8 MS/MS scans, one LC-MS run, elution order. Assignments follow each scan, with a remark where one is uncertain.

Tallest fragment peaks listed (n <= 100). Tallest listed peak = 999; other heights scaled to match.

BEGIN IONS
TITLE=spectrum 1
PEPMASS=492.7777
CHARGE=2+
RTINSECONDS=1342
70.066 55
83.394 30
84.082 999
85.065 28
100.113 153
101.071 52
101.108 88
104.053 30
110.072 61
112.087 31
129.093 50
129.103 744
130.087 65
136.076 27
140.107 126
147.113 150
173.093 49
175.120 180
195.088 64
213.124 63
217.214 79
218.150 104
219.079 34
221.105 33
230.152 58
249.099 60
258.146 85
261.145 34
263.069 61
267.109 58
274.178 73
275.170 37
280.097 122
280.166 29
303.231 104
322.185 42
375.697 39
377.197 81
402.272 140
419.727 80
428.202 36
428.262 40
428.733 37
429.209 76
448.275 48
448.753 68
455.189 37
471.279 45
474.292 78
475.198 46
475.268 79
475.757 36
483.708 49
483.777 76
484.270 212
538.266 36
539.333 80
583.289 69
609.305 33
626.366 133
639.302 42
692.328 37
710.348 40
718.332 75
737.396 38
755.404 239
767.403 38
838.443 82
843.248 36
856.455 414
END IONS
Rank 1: KTESHK(prop)AK (confidence 90%)
Calculated mass: 983.5400 Da
Explained intensity: 60%
Taxon: Homo sapiens
Annotation: {"84.082": "immonium K-17", "101.108": "a1", "110.072": "immonium H", "129.103": "y1-18", "130.087": "y1-17", "147.113": "y1", "213.124": "b2-17", "218.150": "y2", "230.152": "b2", "375.697": "b6-17^2", "402.272": "y3", "419.727": "b7^2", "428.733": "y7^2", "455.189": "TESH internal", "483.777": "parent-18^2", "484.270": "parent-17^2", "538.266": "ESHK(prop) internal", "539.333": "y4", "583.289": "b5", "626.366": "y5", "737.396": "y6-18", "755.404": "y6", "767.403": "b6", "838.443": "b7", "856.455": "y7"}

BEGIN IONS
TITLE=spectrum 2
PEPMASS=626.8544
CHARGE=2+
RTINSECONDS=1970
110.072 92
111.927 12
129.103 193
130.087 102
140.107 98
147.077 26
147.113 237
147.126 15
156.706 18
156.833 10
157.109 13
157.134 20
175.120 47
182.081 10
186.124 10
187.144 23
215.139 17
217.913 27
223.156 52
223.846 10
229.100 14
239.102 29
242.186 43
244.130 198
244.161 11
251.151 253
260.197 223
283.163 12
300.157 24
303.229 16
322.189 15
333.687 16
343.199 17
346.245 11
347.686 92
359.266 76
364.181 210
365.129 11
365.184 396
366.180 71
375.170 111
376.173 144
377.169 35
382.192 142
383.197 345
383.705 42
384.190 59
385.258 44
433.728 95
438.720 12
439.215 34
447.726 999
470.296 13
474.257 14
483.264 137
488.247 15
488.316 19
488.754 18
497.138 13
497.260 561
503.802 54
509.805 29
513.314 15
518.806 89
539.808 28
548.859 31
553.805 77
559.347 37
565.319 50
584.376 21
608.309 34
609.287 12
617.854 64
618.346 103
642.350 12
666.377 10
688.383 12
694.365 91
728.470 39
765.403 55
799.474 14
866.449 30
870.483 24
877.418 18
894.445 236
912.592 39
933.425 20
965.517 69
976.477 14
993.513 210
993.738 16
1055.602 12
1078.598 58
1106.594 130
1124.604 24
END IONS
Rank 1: RK(prop)SHEAEVLK (confidence 85%)
Calculated mass: 1251.6935 Da
Explained intensity: 53%
Taxon: Homo sapiens
Annotation: {"110.072": "immonium H", "129.103": "y1-18", "130.087": "y1-17", "147.113": "y1", "242.186": "y2-18", "260.197": "y2", "300.157": "AEV internal", "347.686": "b5^2", "359.266": "y3", "438.720": "b7-18^2", "439.215": "b7-17^2", "447.726": "b7^2", "470.296": "y4-18", "497.260": "b8^2", "553.805": "b9^2", "559.347": "y5", "565.319": "b4", "617.854": "parent-18^2", "618.346": "parent-17^2", "688.383": "y6", "694.365": "b5", "765.403": "b6", "866.449": "a7", "877.418": "b7-17", "894.445": "b7", "965.517": "a8", "993.513": "b8", "1078.598": "y9-18", "1106.594": "b9"}

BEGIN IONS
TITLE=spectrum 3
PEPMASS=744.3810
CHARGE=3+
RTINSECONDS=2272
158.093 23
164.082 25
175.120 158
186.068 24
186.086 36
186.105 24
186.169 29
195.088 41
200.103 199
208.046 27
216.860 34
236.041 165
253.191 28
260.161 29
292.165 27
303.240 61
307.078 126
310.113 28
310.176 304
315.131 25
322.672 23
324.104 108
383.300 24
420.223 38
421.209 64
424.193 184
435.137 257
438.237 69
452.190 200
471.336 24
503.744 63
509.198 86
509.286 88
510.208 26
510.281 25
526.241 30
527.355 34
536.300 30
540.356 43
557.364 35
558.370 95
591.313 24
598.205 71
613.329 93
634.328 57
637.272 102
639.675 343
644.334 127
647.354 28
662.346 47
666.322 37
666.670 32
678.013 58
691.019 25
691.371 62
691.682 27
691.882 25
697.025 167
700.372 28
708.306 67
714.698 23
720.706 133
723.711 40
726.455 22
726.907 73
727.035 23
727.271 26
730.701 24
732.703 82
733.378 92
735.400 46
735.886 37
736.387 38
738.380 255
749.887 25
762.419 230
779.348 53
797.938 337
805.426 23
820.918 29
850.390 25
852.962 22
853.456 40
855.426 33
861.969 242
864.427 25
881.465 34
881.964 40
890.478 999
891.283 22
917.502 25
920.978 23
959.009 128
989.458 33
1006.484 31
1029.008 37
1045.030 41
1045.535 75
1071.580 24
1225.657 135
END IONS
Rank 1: AAGDHGQAAARPGPGK(prop)AASLSER (confidence 85%)
Calculated mass: 2230.1203 Da
Explained intensity: 62%
Taxon: Homo sapiens
Annotation: {"158.093": "y1-17", "175.120": "y1", "186.086": "GQ internal", "195.088": "HG internal", "200.103": "b3", "310.113": "GDH internal", "315.131": "b4", "322.672": "y6-18^2", "424.193": "a5", "452.190": "b5", "503.744": "b11^2", "536.300": "y10^2", "591.313": "y5", "613.329": "y12^2", "637.272": "b7", "644.334": "y6-18", "662.346": "y6", "678.013": "y20^3", "691.371": "y13^2", "697.025": "y21^3", "708.306": "b8", "720.706": "y22^3", "726.907": "y14^2", "733.378": "y7", "738.380": "parent-18^3", "749.887": "b16^2", "762.419": "y15^2", "779.348": "b9", "797.938": "y16^2", "820.918": "b18^2", "850.390": "b10", "852.962": "y17-18^2", "853.456": "y17-17^2", "855.426": "b19-18^2", "861.969": "y17^2", "864.427": "b19^2", "881.465": "y18-18^2", "881.964": "y18-17^2", "890.478": "y18^2", "917.502": "y8", "920.978": "b20^2", "959.009": "y19^2", "989.458": "b11-17", "1006.484": "b11", "1029.008": "b22^2", "1045.030": "y21^2", "1045.535": "y21^2 13C", "1071.580": "y10", "1225.657": "y12"}

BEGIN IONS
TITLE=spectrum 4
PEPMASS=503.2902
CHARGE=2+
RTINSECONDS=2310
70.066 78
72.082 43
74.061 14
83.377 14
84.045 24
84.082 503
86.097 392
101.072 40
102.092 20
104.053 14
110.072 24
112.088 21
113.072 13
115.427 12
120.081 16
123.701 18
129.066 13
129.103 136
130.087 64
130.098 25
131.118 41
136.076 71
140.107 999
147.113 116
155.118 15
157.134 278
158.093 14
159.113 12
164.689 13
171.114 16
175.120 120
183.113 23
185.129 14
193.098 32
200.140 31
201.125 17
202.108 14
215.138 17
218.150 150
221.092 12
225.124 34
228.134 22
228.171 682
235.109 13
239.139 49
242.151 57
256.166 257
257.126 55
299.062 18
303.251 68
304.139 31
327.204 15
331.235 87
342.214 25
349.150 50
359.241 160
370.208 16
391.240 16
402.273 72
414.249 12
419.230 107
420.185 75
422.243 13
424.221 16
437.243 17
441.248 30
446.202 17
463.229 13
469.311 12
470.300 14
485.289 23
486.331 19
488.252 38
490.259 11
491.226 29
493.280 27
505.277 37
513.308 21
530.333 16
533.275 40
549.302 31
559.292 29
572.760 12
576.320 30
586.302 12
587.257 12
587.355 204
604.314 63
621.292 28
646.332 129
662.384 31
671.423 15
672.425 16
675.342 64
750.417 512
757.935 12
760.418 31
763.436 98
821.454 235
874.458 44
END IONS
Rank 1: K(prop)AYGQALAK (confidence 85%)
Calculated mass: 1004.5655 Da
Explained intensity: 60%
Taxon: Homo sapiens
Annotation: {"84.045": "immonium Q-17", "84.082": "immonium K-17", "86.097": "immonium L/I", "101.072": "immonium Q", "129.103": "y1-18", "130.087": "y1-17", "136.076": "immonium Y", "147.113": "y1", "157.134": "a1", "185.129": "AL internal", "193.098": "YG-28 internal", "200.140": "y2-18", "201.125": "y2-17", "218.150": "y2", "221.092": "YG internal", "228.171": "a2", "235.109": "AY internal", "239.139": "b2-17", "256.166": "b2", "257.126": "GQA internal", "331.235": "y3", "349.150": "YGQ internal", "370.208": "GQAL internal", "391.240": "a3", "402.273": "y4", "419.230": "b3", "513.308": "y5-17", "530.333": "y5", "576.320": "a5", "586.302": "b5-18", "587.355": "y6", "604.314": "b5", "675.342": "b6", "750.417": "y7", "821.454": "y8"}

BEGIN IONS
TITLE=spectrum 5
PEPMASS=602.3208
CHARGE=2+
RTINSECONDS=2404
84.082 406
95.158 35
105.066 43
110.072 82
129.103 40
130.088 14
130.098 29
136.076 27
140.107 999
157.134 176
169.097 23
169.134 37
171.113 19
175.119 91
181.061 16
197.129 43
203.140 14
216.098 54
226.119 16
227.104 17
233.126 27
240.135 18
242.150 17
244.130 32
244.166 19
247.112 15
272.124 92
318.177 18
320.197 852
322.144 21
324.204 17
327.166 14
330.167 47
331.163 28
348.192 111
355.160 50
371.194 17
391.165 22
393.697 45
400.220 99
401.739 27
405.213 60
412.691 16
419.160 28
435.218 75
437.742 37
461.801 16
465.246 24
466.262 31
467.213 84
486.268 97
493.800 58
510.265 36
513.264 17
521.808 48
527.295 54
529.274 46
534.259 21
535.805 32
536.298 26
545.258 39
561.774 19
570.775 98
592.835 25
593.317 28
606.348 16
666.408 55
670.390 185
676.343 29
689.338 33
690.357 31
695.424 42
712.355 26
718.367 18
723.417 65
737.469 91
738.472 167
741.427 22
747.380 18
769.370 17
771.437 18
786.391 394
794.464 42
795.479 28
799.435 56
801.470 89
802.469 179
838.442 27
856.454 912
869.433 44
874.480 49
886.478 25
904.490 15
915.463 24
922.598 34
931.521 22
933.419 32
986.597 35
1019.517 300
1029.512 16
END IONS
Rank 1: K(prop)YGEK(prop)RPVD (confidence 90%)
Calculated mass: 1202.6295 Da
Explained intensity: 42%
Annotation: {"136.076": "immonium Y", "157.134": "a1", "169.134": "PV-28 internal", "197.129": "PV internal", "320.197": "a2", "330.167": "y3", "331.163": "b2-17", "348.192": "b2", "371.194": "GEK(prop) internal", "400.220": "y6^2", "405.213": "b3", "437.742": "b6^2", "486.268": "y4", "510.265": "y8^2", "527.295": "b8-17^2", "534.259": "b4", "535.805": "b8^2", "593.317": "parent-18^2", "670.390": "y5", "799.435": "y6", "838.442": "y7-18", "856.454": "y7", "874.480": "b6", "1019.517": "y8"}

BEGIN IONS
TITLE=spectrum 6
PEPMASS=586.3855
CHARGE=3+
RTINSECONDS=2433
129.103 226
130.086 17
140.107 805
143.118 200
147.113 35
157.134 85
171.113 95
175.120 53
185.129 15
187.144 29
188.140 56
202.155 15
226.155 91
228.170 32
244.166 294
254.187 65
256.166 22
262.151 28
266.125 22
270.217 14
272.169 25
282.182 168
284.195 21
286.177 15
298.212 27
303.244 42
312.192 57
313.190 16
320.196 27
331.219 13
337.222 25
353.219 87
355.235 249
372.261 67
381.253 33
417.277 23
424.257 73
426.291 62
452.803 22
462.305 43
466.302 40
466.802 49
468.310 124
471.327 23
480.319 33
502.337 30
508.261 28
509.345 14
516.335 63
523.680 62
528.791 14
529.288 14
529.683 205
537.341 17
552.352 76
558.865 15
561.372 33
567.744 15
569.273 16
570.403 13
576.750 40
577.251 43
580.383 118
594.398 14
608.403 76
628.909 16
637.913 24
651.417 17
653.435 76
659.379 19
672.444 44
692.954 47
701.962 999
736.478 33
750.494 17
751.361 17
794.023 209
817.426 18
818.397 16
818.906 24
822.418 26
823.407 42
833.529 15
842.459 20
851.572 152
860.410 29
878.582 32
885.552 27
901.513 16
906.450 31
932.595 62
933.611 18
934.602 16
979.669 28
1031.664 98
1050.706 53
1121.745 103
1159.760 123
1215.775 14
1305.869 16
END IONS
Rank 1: no peptide assigned

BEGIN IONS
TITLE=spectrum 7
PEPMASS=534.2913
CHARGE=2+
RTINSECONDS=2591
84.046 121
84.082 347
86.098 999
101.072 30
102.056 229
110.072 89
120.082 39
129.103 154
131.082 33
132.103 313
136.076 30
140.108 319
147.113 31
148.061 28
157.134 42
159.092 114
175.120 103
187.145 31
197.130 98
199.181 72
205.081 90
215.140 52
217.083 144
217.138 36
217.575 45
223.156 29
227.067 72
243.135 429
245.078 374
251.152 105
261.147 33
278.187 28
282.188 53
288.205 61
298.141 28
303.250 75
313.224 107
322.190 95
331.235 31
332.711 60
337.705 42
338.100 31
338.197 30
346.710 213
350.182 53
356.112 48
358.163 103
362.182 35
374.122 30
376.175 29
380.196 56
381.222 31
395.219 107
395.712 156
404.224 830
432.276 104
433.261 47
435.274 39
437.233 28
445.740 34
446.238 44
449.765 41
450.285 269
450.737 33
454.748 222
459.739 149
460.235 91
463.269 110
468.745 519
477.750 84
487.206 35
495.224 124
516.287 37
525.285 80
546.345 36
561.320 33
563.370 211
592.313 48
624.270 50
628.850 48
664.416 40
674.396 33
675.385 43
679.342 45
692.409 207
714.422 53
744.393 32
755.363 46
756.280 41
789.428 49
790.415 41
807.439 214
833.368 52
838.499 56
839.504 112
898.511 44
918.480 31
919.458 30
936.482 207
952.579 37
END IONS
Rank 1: KK(prop)HLEDEL (confidence 85%) / K(prop)KHLEDEL (confidence 5%)
These differ only in where the modification sits.
Calculated mass: 1066.5659 Da
Explained intensity: 72%
Taxon: Homo sapiens
Annotation, assuming the first: {"84.046": "immonium E-18", "84.082": "immonium K-17", "86.098": "immonium L/I", "102.056": "immonium E", "110.072": "immonium H", "132.103": "y1", "217.083": "ED-28 internal", "223.156": "HL-28 internal", "227.067": "ED-18 internal", "243.135": "y2-18", "245.078": "ED internal", "251.152": "HL internal", "261.147": "y2", "282.188": "b4^2", "313.224": "b2", "322.190": "K(prop)H internal", "337.705": "b5-18^2", "338.197": "b5-17^2", "346.710": "b5^2", "356.112": "EDE-18 internal", "358.163": "y3-18", "362.182": "HLE-18 internal", "374.122": "EDE internal", "376.175": "y3", "380.196": "HLE internal", "395.219": "b6-18^2", "395.712": "b6-17^2", "404.224": "b6^2", "432.276": "b3-18", "433.261": "b3-17", "435.274": "K(prop)HL internal", "450.285": "b3", "459.739": "b7-18^2", "460.235": "b7-17^2", "468.745": "b7^2", "487.206": "y4-18", "495.224": "HLED internal", "525.285": "parent-18^2", "546.345": "b4-17", "563.370": "b4", "664.416": "a5", "674.396": "b5-18", "675.385": "b5-17", "692.409": "b5", "755.363": "y6", "789.428": "b6-18", "790.415": "b6-17", "807.439": "b6", "918.480": "b7-18", "919.458": "b7-17", "936.482": "b7"}

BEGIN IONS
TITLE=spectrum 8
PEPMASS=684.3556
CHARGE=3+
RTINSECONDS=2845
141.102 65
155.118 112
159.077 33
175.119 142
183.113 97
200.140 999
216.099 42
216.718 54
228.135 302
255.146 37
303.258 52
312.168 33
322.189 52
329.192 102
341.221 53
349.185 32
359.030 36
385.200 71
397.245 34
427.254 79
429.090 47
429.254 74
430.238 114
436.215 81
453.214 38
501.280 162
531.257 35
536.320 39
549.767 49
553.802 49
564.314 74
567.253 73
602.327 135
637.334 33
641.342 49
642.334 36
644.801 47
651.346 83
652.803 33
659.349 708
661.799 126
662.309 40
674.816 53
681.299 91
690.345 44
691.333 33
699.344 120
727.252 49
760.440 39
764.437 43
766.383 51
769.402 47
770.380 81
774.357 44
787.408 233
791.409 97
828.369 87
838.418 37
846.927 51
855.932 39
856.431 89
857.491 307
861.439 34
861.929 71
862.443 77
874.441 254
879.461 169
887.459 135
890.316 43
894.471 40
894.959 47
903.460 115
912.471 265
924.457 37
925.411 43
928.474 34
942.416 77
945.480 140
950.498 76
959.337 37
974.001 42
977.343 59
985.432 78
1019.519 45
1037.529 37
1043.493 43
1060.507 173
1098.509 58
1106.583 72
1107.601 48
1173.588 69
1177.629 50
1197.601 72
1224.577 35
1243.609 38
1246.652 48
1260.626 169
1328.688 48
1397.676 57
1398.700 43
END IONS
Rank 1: NILEK(prop)HSLDASQGTATGPR (confidence 90%)
Calculated mass: 2050.0443 Da
Explained intensity: 62%
Taxon: Homo sapiens
Annotation: {"159.077": "AS internal", "175.119": "y1", "200.140": "a2", "216.099": "SQ internal", "228.135": "b2", "255.146": "y2-17", "312.168": "y3-17", "322.189": "K(prop)H internal", "329.192": "y3", "341.221": "b3", "385.200": "y8-18^2", "427.254": "LEK(prop) internal", "430.238": "y4", "453.214": "HSLD internal", "501.280": "y5", "553.802": "b9^2", "564.314": "LEK(prop)H internal", "602.327": "y6", "641.342": "y7-18", "659.349": "y7", "690.345": "y14-18^2", "699.344": "y14^2", "769.402": "y8-18", "770.380": "y8-17", "787.408": "y8", "791.409": "y15^2", "846.927": "y16-18^2", "855.932": "y16^2", "856.431": "y9-18", "861.439": "b7-17", "861.929": "b16^2", "874.441": "y9", "903.460": "y17-18^2", "912.471": "y17^2", "945.480": "y10", "1043.493": "y11-17", "1060.507": "y11", "1106.583": "b9", "1173.588": "y12", "1177.629": "b10", "1243.609": "y13-17", "1246.652": "b11-18", "1260.626": "y13", "1397.676": "y14"}

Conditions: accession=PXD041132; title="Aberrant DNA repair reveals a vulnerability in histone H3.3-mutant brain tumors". The origin of the sample is Homo sapiens. enzyme=trypsin. Acquisition details: instrument Q Exactive HF, fragmentation HCD.